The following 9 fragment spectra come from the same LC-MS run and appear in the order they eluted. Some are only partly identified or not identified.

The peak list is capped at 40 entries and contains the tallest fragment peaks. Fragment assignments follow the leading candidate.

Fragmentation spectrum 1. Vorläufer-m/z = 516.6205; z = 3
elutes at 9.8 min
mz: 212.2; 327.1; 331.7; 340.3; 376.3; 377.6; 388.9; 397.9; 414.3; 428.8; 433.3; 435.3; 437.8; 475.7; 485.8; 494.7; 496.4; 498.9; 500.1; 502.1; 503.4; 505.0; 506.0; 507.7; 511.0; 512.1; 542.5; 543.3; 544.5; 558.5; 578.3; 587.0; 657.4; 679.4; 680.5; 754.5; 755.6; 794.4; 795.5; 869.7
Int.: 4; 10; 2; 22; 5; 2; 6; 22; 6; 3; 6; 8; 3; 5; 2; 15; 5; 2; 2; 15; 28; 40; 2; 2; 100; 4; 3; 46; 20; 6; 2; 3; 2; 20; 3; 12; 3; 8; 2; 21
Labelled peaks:
* 376.3 = y1
* 433.3 = y2
* 679.4 = y4
* 340.3 = y4^2
* 794.4 = y5
* 397.9 = y5^2
* 503.4 = y7^2
* 414.3 = b2
* 543.3 = b3
* 754.5 = b5
* 435.3 = b6^2
* 587.0 = b9^2
* 494.7 = y7-NH3^2 or y7-H2O^2
* 511.0 = p-H2O^3
* 544.5 = b3 M+1
* 680.5 = y4 M+1
* 755.6 = b5 M+1
* 795.5 = y5 M+1
Top candidate: [TMT6plex]-AIEPNDYT[Dehydrated]GK[TMT6plex]
ID confidence: strong
Alternative assignments: n/a
From protein: Gamma-glutamylcyclotransferase (GGCT, O75223); Protein positions: 162-171; Organism: Homo sapiens; Neutral mass: 1546.840 Da; Order not fixed by the main ion series: A1-I2, P4-N5, Y7-T8

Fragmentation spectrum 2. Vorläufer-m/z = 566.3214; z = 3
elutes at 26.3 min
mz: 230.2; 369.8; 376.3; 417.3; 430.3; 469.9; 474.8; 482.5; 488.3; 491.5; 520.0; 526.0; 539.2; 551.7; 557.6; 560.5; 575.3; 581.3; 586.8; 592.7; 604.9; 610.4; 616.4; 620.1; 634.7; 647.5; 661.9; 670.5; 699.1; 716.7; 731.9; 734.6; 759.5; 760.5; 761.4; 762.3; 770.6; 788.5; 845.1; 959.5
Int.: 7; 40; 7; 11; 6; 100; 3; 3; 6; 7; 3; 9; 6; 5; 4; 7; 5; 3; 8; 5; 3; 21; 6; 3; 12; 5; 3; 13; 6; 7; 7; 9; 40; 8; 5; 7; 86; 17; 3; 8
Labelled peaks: nothing assigned
Top candidate: no reliable match
Neutral mass: 1695.942 Da

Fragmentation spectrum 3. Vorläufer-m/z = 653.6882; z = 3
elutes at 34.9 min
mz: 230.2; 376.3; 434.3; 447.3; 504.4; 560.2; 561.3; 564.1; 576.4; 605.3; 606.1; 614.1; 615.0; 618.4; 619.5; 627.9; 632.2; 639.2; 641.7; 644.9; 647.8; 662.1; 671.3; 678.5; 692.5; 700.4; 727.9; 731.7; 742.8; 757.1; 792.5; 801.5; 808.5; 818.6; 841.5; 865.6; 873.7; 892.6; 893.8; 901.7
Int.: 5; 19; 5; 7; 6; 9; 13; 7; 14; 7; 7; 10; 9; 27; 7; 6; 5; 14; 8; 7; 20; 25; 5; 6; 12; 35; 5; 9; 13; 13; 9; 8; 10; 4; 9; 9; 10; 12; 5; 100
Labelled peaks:
* 376.3 = y1
* 447.3 = y2
* 700.4 = y10^2
* 692.5 = b10^2
* 757.1 = b11^2
* 792.5 = b12^2
* 560.2 = b3 or b8^2
* 576.4 = y3 or y8^2
* 808.5 = b5 or y12^2
* 647.8 = p-H2O^3
Top candidate: [TMT6plex]-NSETFPTILEEAK[TMT6plex] with a sodium ion in place of a proton (+21.982 Da) (unlocalised)
ID confidence: strong
Alternative assignments: n/a
From protein: Protein diaphanous homolog 1 (DIAPH1, O60610); Protein positions: 1253-1265; Organism: Homo sapiens; Neutral mass: 1958.043 Da

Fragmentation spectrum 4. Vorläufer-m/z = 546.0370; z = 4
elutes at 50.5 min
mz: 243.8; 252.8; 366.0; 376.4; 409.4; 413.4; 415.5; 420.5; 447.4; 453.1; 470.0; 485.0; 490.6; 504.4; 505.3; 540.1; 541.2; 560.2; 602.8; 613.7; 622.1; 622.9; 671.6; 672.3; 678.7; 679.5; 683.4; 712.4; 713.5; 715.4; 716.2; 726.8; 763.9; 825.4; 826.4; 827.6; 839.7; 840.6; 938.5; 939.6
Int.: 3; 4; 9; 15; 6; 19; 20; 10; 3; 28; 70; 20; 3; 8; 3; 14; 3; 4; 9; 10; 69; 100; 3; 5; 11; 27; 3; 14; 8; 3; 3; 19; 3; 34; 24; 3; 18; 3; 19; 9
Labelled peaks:
* 376.4 = y1
* 504.4 = y2
* 252.8 = y2^2
* 420.5 = y5^2
* 485.0 = y6^2
* 622.1 = y8^2
* 678.7 = y9^2
* 712.4 = b4
* 825.4 = b5
* 413.4 = b5^2
* 938.5 = b6
* 470.0 = b6^2
* 715.4 = b10^2
* 839.7 = b12^2 or y5
* 505.3 = y2 M+1
* 713.5 = b4 M+1
* 939.6 = b6 M+1
Top candidate: [TMT6plex]-DYFGLLFQESPEQK[TMT6plex], carrying a sodium ion in place of a proton (+21.982 Da) at an undetermined site
ID confidence: strong
Alternative assignments: n/a
From protein: Band 4.1-like protein 2 (EPB41L2, O43491); Protein positions: 257-270; Organism: Homo sapiens; Neutral mass: 2180.119 Da

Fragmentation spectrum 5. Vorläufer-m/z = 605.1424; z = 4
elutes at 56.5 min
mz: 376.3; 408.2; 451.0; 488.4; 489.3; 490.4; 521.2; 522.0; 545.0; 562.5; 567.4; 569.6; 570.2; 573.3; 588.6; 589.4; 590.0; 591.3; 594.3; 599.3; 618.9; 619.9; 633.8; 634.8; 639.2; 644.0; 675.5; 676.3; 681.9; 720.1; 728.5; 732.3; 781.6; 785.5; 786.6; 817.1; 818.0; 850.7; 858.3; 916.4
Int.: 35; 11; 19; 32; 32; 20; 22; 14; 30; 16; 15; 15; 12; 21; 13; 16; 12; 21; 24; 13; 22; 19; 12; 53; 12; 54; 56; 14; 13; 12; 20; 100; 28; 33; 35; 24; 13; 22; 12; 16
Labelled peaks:
* 376.3 = y1
* 489.3 = y2
* 588.6 = y3
* 728.5 = y5
* 785.5 = y6
* 591.3 = y10^2
* 408.2 = b3^2
* 562.5 = b6^2
* 618.9 = b7^2
* 675.5 = b8^2
* 732.3 = b9^2
* 781.6 = b10^2
* 817.1 = b11^2
Top candidate: [TMT6plex]-DLK[TMT6plex]PPNLLLVAGGT[Dehydrated]VLK[TMT6plex]
ID confidence: strong
Alternative assignments: n/a
From protein: Mitogen-activated protein kinase kinase kinase 7 (MAP3K7, O43318); Protein positions: 156-172; Organism: Homo sapiens; Neutral mass: 2416.540 Da; Order not fixed by the main ion series: D1-K3, P4-N6, G13-T14

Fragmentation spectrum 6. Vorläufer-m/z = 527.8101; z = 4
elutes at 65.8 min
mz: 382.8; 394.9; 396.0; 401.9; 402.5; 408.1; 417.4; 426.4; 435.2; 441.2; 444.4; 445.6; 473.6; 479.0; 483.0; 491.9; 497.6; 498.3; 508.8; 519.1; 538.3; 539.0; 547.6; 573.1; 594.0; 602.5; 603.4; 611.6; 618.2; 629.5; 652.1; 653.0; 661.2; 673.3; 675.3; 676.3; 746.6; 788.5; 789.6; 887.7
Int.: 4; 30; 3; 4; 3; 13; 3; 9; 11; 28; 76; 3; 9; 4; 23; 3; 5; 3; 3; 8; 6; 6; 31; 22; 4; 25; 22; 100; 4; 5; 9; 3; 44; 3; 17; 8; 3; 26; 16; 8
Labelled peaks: nothing assigned
Top candidate: not identified
Neutral mass: 2107.211 Da

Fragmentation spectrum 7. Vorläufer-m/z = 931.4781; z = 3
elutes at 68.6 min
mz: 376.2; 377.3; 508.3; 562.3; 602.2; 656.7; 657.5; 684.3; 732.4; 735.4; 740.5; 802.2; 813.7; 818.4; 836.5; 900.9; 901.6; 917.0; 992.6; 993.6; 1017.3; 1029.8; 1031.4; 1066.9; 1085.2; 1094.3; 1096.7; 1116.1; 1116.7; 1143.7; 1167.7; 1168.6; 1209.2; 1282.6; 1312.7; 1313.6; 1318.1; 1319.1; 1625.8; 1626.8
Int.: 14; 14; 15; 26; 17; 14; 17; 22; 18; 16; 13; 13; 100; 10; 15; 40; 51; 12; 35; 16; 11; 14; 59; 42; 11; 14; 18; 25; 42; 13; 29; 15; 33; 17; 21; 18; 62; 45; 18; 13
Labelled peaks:
* 376.2 = y1
* 562.3 = y2
* 732.4 = y4
* 992.6 = y6
* 1625.8 = y12
* 813.7 = y12^2
* 1029.8 = y16^2
* 508.3 = b2
* 735.4 = b4
* 836.5 = b5
* 1096.7 = b7
* 1167.7 = b8
* 900.9 = b14^2
* 1031.4 = b16^2
* 1066.9 = b17^2
* 1116.1 = b18^2
* 993.6 = y6 M+1
* 1168.6 = b8 M+1
* 1626.8 = y12 M+1
Top candidate: [TMT6plex]-FMVQTIFAPPNTSDMEAVWK[TMT6plex] plus a sodium ion in place of a proton (+21.982 Da), site not determined
ID confidence: strong
Alternative assignments: n/a
From protein: Vesicle-associated membrane protein-associated protein A (VAPA, Q9P0L0); Protein positions: 95-114; Organism: Homo sapiens; Neutral mass: 2791.412 Da

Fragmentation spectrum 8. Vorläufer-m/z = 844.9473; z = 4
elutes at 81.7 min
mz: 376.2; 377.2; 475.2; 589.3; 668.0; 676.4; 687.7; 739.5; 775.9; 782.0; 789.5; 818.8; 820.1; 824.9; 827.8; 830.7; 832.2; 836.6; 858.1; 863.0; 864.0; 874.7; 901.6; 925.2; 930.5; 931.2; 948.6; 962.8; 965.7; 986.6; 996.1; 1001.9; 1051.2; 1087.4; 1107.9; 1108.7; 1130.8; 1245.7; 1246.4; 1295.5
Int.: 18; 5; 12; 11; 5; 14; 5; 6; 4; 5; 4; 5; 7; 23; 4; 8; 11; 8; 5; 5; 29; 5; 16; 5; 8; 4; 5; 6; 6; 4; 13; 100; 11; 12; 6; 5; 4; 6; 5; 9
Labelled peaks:
* 376.2 = y1
* 475.2 = y2
* 589.3 = y3
* 676.4 = y4
* 827.8 = y13^2
* 948.6 = y15^2
* 739.5 = b5-H2O
* 377.2 = y1 M+1
Top candidate: [TMT6plex]-LVDISYGGENGFNQAIELSTEVLSNVK[TMT6plex] and a sodium ion in place of a proton (+21.982 Da), position not fixed by the fragments
ID confidence: weak
Alternative assignments: n/a
Neutral mass: 3375.760 Da

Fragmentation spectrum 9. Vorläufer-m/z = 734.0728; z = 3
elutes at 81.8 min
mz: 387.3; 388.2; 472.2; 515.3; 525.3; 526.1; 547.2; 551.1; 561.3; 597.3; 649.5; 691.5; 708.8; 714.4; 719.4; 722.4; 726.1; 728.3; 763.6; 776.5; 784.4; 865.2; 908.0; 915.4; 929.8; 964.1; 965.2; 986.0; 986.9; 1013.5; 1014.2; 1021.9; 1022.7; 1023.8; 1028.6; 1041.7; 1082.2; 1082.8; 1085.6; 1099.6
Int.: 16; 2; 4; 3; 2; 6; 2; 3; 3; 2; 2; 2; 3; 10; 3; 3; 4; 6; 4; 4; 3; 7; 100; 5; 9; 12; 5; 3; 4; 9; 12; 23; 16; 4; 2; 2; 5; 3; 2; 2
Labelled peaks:
* 387.3 = y3
* 708.8 = y12^2
* 865.2 = y15^2
* 929.8 = y16^2
* 472.2 = b2
* 784.4 = b5
* 915.4 = b6
* 1028.6 = b7
* 1099.6 = b8
* 964.1 = b15^2
* 1013.5 = b16^2
* 388.2 = y3 M+1
Top candidate: [TMT6plex]-IEVVNMLAPYAVFDIVR and a sodium ion in place of a proton (+21.982 Da), position not fixed by the fragments
ID confidence: weak
Alternative assignments: n/a
Neutral mass: 2199.197 Da

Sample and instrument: The material is from Homo sapiens. The study evaluates how the choice of heating temperatures affects the sensitivity of the proteome integral solubility alteration (PISA) thermal shift assay. Human cell line lysate was treated with a ligand (here 10 mM NAD) or control, heated at selected temperatures (52 and 54 °C), and the soluble fractions were compared by TMT-based quantitative proteomics. Conditions of this sample: material: cell line lysate. Protein digestion was performed with trypsin. Setup: Orbitrap Fusion, CID. Expect fragment mass errors of up to 0.5 m/z.